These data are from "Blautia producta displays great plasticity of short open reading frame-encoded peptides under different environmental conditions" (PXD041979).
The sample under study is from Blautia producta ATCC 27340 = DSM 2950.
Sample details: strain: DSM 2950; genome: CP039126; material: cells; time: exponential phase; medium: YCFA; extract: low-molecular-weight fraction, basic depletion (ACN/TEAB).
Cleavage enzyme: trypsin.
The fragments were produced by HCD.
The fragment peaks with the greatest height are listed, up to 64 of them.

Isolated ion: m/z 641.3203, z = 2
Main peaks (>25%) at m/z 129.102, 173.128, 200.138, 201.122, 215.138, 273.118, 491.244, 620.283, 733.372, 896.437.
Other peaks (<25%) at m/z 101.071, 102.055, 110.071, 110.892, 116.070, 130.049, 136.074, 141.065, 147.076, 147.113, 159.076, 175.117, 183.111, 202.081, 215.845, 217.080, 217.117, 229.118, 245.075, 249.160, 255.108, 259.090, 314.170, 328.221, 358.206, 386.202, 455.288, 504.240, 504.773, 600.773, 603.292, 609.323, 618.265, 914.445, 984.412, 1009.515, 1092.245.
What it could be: {"ASNIYLESQEK": "firm"}
Modified residues: none
Elemental formula: C55H88N14O21
Theoretical neutral mass: 1280.6248 Da
Intensity explained: 46%
Cleavages seen: 7 of 10
Protein: HPr family phosphocarrier protein (GXM18_19825, A0ABX6JFW6)
Residues: 30-40
Protein's organism: Blautia producta
Observed mass: 1280.626 Da
Termini: one end was not made by the enzyme
Annotated peaks: y7 = 896.437, y6 = 733.372, b3 = 273.118, y4 = 491.244, y1-18 = 129.102, y5 = 620.283, b4 = 386.202, y8 = 1009.515, immonium E = 102.055, immonium Q = 101.071, immonium Y = 136.074, a4 = 358.206, b2 = 159.076, b3-18 = 255.108, b2-18 = 141.065, y1 = 147.113